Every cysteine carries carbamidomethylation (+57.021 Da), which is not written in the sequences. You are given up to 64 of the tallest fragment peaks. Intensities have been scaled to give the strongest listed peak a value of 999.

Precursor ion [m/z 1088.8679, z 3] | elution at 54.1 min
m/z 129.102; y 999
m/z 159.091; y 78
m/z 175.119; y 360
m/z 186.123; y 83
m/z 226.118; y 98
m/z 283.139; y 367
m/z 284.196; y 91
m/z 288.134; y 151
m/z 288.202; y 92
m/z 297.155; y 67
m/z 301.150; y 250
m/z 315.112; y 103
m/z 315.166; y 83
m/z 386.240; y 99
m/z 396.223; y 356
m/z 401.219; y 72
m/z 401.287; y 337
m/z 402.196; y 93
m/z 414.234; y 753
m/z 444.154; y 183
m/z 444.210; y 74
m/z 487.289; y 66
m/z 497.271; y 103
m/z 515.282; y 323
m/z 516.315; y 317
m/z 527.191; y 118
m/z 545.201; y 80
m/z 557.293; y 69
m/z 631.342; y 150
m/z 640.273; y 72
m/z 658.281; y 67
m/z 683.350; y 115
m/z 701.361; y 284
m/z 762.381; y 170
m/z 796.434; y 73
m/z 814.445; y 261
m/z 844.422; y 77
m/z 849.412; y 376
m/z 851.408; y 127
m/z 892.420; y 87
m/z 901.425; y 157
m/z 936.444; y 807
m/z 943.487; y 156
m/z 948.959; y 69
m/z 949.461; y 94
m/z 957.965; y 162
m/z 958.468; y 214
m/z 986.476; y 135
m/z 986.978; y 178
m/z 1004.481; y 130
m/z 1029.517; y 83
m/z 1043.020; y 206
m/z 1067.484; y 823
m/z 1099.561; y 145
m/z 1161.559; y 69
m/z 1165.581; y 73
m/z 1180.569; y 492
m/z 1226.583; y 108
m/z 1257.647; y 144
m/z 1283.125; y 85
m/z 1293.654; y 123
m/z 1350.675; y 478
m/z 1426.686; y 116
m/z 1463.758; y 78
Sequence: GDKITWIEGKEPGCETIGLLMSSMDDLIR
Assignment confidence: near certain, 99%
Modified residues: only the fixed ones | Chemical formula: C140H230N36O47S3 | Error: -1.8 ppm | Source protein: Egl nine homolog 1 (EGLN1, Q9GZT9) | Location: 253-281 | Species: Homo sapiens | Residues whose order the peaks leave open: G1-K3, G9-E11, P12-T16
Explained peaks:
y1	175.119
y2	288.202
y3	401.287
y4	516.315
y5	631.342
y6	762.381
y7	849.412
y8	936.444
y9	1067.484
y10	1180.569
y11	1293.654
y12	1350.675
y13	1463.758
y18++	1004.481
y21++	1161.559
b3	301.150
b4	414.234
b5	515.282
b6	701.361
b7	814.445
b8	943.487
b11	1257.647
b16++	901.425
b17++	957.965
b18++	986.476
b19++	1043.020
b20++	1099.561
b3-H2O	283.139
b4-H2O	396.223
b5-H2O	497.271
b6-H2O	683.350
b7-H2O	796.434
b16-H2O++	892.420
b17-H2O++	948.959
b17-NH3++	949.461
a4	386.240
a5	487.289
int(GK)	186.123
int(IGL)	284.196
int(TW)	288.134
int(EGK-H2O)	297.155
int(PGC)	315.112
int(EGK)	315.166
int(ITW)	401.219
int(EPGC)	444.154
int(EGKE)	444.210
int(PGCET)	545.201
int(PGCETI)	658.281
immonium W	159.091
b17++ M+1	958.468
b18++ M+1	986.978

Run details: Sample organism: Homo sapiens. Recorded for this sample: strain: HEK293T; medium: DMEM with 10% fetal calf serum and 2 mM glutamine; method: Q Exactive, HCD, label-free. Digest: trypsin. Fragmentation = HCD.